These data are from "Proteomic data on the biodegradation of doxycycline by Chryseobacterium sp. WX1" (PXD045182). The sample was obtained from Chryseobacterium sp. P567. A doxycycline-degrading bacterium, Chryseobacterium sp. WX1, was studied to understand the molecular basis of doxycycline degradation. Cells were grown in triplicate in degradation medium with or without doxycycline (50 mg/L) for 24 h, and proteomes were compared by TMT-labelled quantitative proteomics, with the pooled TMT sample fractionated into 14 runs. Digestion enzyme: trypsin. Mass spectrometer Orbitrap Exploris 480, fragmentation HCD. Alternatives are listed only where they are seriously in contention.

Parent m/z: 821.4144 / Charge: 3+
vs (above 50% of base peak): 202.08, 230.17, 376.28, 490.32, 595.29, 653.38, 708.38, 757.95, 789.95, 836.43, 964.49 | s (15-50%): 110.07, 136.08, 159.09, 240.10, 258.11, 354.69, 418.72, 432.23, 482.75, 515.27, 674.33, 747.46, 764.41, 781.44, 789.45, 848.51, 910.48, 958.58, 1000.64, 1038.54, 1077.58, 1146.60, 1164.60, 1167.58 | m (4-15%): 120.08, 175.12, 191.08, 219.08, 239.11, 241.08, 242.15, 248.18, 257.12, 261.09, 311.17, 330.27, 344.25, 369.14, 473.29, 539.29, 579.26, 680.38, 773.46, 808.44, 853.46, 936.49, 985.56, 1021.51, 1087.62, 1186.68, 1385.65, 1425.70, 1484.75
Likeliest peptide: [+229.1629]-SDYLQQLSMEQEQYNK[+229.1629], secure
Modifications: a TMT 6/10/11-plex tag on the N-terminus and a TMT 6/10/11-plex tag on K16; Calculated mass: 2461.2201 Da; Explained intensity: 63%; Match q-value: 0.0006; Neutral mass: 2461.221 Da; Residues whose order the peaks leave open: S1-D2
Peak assignments: intact tag (230.17), b4+ (708.38), y3+ (653.38), b3+ (595.29), b5+ (836.43), y2+ (490.32), b6+ (964.49), y1+ (376.28), y4+ (781.44), int(EQ-H2O) (240.10), y5+ (910.48), b2+ (432.23), b7+ (1077.58), b8+ (1164.60), int(EQ) (258.11), Imm-Y (136.08), y6+ (1038.54), y4-NH3+ (764.41), b8-H2O+ (1146.60), y7+ (1167.58), a6+ (936.49), int(QQ) (257.12), a5+ (808.44), y9+ (1385.65), int(SM-CO) (191.08), int(SM) (219.08), int(LQ) (242.15), y6-NH3+ (1021.51), a4+ (680.38), int(ME) (261.09), y2-NH3+ (473.29)